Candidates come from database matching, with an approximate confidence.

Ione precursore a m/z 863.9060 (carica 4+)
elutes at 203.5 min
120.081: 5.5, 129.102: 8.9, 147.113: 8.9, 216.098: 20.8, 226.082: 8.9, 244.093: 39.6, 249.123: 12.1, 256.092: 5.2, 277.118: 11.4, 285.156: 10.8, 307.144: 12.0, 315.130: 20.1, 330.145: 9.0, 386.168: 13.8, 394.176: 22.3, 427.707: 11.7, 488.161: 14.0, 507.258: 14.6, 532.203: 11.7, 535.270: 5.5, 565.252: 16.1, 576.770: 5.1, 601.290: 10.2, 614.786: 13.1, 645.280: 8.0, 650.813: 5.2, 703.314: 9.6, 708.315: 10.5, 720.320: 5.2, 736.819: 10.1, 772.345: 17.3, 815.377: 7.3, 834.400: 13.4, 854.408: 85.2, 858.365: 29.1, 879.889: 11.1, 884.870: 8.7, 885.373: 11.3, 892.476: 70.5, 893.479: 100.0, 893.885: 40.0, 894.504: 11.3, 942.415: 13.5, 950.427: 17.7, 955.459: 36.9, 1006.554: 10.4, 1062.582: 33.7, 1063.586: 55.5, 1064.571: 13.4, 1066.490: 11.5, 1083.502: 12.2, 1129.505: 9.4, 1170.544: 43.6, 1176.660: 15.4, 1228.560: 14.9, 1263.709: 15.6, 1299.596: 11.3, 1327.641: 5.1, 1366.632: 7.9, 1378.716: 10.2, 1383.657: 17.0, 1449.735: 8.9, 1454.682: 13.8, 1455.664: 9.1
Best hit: NEAAC(cam)DIARQVADEGDALVAGGVSQTPSYLSC(cam)K (confident)
Molecular formula: C142H230N42O54S2 | Monoisotopic mass: 3451.5984 Da | Explained intensity: 53% | Order not fixed by the main ion series: N1-E2, C5-Q10, D13-E14, G15-D16, G21-V23, P27-Y29
Ion assignments: y1 +K (147.113); y2 +C(cam) (307.144); y3 +S (394.176); y4 +L (507.258); y7 +PSY (854.408); y7²⁺ (427.707); y8 +T (955.459); y9 +Q (1083.502); y10 +S (1170.544); y13 +GGV (1383.657); y14 +A (1454.682); b2 +NE (244.093); b3 +A (315.130); b4 +A (386.168); b10 (1129.505); b10²⁺ (565.252); b11 +V (1228.560); b11²⁺ (614.786); b12 +A (1299.596); b14²⁺ +DE (772.345); b16²⁺ +GD (858.365); b17²⁺ +A (893.885); b18²⁺ +L (950.427); y1-H2O (129.102); y9-NH3 (1066.490); y10-H2O²⁺ (576.770); y13-NH3 (1366.632); b2-H2O (226.082); b17-H2O²⁺ (884.870); b17-NH3²⁺ (885.373); a2 (216.098); internal VAGG (285.156)

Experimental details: Sample species: Homo sapiens. The sample: method: Q Exactive, LC-MS/MS. Acquired with HCD fragmentation.